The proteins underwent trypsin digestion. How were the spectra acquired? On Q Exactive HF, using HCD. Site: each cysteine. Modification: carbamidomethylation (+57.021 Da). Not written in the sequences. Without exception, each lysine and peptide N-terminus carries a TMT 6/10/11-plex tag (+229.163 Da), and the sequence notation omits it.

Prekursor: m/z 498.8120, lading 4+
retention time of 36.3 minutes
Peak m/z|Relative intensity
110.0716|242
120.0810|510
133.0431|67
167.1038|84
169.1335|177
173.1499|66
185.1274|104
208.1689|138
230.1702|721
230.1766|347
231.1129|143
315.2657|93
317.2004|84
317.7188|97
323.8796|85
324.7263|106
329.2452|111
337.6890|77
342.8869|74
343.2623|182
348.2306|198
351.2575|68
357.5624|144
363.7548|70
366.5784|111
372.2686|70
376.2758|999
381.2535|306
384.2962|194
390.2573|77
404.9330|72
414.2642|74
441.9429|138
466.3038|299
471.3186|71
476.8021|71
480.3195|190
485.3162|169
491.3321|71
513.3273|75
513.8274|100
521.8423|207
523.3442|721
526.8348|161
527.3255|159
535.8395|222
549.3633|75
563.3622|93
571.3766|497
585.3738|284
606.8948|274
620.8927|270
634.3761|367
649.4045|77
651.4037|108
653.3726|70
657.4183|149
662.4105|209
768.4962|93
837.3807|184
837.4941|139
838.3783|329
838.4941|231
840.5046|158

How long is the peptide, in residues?
It has 11 residues.

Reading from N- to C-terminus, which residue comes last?
Lysine (K).

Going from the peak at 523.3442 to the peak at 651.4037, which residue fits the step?
For a gap of 128.0595, the match is glutamine (Q), with residue mass 128.0586.

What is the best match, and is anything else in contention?
* KRPETVATQFK [0.99]

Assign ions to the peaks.
* 376.2758 = y1 +K
* 523.3442 = y2 +F
* 651.4037 = y3 +Q
* 372.2686 = b2^2+ +KR
* 485.3162 = b4^2+ +PE
* 323.8796 = b4^3+
* 535.8395 = b5^2+ +T
* 357.5624 = b5^3+
* 585.3738 = b6^2+ +V
* 620.8927 = b7^2+ +A
* 414.2642 = b7^3+
* 634.3761 = y3-NH3
* 363.7548 = b2-NH3^2+
* 476.8021 = b4-NH3^2+
* 526.8348 = b5-H2O^2+
* 527.3255 = b5-NH3^2+
* 662.4105 = b8-H2O^2+
* 120.0810 = imm. F
* 230.1702 = cleaved tag